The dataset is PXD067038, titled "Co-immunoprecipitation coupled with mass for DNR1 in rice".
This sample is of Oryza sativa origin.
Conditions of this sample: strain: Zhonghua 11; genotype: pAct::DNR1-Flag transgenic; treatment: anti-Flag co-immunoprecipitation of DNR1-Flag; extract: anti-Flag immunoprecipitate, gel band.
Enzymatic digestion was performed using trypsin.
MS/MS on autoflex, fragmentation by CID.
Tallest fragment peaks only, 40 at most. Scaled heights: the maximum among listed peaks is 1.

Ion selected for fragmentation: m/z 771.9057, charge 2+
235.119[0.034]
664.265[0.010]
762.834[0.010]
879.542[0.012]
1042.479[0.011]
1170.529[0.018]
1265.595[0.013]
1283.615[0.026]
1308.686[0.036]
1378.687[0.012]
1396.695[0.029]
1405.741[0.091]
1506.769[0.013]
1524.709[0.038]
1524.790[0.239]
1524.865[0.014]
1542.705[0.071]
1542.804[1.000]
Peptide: HPNEADGLHAQLLK (0.99)
PTMs: none | Elemental formula: C67H107N21O21 | Share of listed intensity explained: 77% | Backbone bonds with an ion: 7 of 13 | Cleavage: one end was not made by the enzyme | Stretches of unproven order: N3-D6, G7-A10
Interpreted peaks: {"235.119": "b2", "664.265": "b6", "879.542": "y8", "1042.479": "b10", "1170.529": "b11", "1265.595": "b12-H2O", "1283.615": "b12", "1308.686": "y12", "1378.687": "b13-H2O", "1396.695": "b13", "1405.741": "y13", "1542.804": "precursor"}